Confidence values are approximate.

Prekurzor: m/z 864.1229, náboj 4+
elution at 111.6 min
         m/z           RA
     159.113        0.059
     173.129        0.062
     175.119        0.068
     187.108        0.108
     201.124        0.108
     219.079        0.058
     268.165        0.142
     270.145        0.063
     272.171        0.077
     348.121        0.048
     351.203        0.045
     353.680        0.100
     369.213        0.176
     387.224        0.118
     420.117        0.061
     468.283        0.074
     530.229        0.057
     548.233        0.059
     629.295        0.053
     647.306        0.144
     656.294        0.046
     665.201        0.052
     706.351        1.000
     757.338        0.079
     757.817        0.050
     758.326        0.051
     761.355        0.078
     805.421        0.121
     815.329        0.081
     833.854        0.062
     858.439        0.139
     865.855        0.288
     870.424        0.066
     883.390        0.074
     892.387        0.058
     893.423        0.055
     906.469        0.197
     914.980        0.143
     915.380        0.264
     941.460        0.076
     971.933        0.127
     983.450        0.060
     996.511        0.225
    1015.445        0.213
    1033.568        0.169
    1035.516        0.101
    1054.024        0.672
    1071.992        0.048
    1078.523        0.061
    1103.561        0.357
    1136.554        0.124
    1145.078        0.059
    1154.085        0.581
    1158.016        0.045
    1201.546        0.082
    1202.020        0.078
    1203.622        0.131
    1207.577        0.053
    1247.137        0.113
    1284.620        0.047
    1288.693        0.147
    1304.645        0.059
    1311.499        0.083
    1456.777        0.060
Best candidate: AM(+15.99)ESLVNMC(+57.02)SGDLSLVTDC(+57.02)M(+15.99)EHALTSC(+57.02)HPR
Confidence: 99%
Chemical formula: C137H225N41O51S6
Theoretical neutral mass: 3452.4597 Da
Mass error: +0.8 ppm
Matched intensity: 31%
From protein: Retinol dehydrogenase 7 (Rdh7, P55006)
Neutral mass: 3452.462 Da
Residues whose order the peaks leave open: A1-M2, S4-L5, C9-S10, G11-D12, C19-M20, S26-H28
Annotation: 175.119: y(1)+ | 219.079: b(2)+ | 272.171: y(2)+ | 348.121: b(3)+ | 420.117: internal C(+57.02)SGD | 530.229: b(5)-H2O+ | 548.233: b(5)+ | 629.295: b(6)-H2O+ | 647.306: b(6)+ | 656.294: y(5)+ | 757.338: y(6)+ | 757.817: y(12)++ | 758.326: y(12)++ iso1 | 761.355: b(7)+ | 815.329: y(13)++ | 833.854: y(14)-CH4SO++ | 865.855: y(14)++ | 870.424: y(7)+ | 883.390: y(15)-CH4SO++ | 892.387: b(8)+ | 915.380: y(15)++ | 941.460: y(8)+ | 971.933: y(16)++ | 983.450: y(17)-CH4SO++ | 1015.445: y(17)++ | 1071.992: y(18)++ | 1078.523: y(9)+ | 1158.016: y(20)++ | 1207.577: y(10)+ | 1311.499: b(12)+
Probable co-eluting peptide: VSVTVDYIRPASPATETVPAFSER [z=3] - 187.108: b(2)+ | 387.224: b(4)+ | 706.351: y(6)+ | 805.421: y(7)+ | 906.469: y(8)+ | 1033.568: b(9)+ | 1035.516: y(9)+ | 1136.554: y(10)+ | 1288.693: b(12)+ | 1304.645: y(12)+ | 1456.777: b(14)+

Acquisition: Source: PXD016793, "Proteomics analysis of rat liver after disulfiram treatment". organism=Rattus norvegicus. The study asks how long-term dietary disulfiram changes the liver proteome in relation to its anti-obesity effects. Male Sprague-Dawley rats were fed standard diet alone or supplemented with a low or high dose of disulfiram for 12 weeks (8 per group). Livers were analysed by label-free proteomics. The sample: strain: Sprague-Dawley; material: liver; treatment: none (standard diet alone); dose: 0 mg/kg body weight; medium: standard diet; time: 12 weeks. Cleavage enzyme: trypsin. Mass spectrometer Q Exactive, fragmentation HCD.